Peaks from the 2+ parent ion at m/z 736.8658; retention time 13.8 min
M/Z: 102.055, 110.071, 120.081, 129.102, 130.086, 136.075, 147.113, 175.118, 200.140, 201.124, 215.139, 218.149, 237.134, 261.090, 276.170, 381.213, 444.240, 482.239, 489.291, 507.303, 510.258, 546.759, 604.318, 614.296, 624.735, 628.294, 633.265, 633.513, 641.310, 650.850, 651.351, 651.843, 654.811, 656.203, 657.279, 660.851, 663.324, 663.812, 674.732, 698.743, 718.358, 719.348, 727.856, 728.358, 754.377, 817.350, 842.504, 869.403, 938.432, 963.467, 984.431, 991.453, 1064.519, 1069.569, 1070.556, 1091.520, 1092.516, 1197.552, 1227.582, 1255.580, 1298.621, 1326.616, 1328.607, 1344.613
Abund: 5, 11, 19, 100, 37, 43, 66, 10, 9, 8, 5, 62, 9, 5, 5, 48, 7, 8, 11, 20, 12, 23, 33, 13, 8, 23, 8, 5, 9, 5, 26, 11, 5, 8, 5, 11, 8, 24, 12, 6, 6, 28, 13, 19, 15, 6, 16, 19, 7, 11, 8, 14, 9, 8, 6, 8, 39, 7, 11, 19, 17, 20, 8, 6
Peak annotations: 147.113 = y1 +K; 218.149 = y2 +A; 381.213 = y3 +Y; 510.258 = y4 +E; 754.377 = y6 +LM; 869.403 = y7 +D; 984.431 = y8 +N(+0.98); 1197.552 = y10 +GR; 663.324 = y11^2+ +K; 276.170 = b2 +FK; 489.291 = b4 +GR; 604.318 = b5 +N(+0.98); 719.348 = b6 +D; 963.467 = b8 +LM; 482.239 = b8^2+; 1092.516 = b9 +E; 546.759 = b9^2+; 1255.580 = b10 +Y; 628.294 = b10^2+; 1326.616 = b11 +A; 663.812 = b11^2+; 129.102 = y1-H2O; 130.086 = y1-NH3; 200.140 = y2-H2O; 201.124 = y2-NH3; 654.811 = b11-H2O^2+; 1064.519 = a9; 1227.582 = a10; 1298.621 = a11; 727.856 = p-H2O^2+; 728.358 = p-NH3^2+; 261.090 = int. ME; 102.055 = E immonium; 120.081 = F immonium; 136.075 = Y immonium
Peptide: FKGRN(+0.98)DLMEYAK (confident, 99%)
Chemical formula: C65H101N17O20S | Monoisotopic mass: 1471.7130 Da | Precursor error: +2.8 ppm | Explained intensity: 74% | Cleavages seen: 9 of 11 | From protein: Argininosuccinate synthase (ASS1, P00966) | Location: 154-165 | Organism: Homo sapiens | Measured neutral mass: 1471.717 Da | Stretches of unproven order: G3-R4, L7-M8

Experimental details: Taxonomy: Homo sapiens. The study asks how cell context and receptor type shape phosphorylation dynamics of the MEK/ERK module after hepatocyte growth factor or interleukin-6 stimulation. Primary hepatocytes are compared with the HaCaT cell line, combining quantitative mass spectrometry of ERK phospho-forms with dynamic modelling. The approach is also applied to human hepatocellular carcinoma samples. Protease used: trypsin. MS2 fragmentation method: HCD.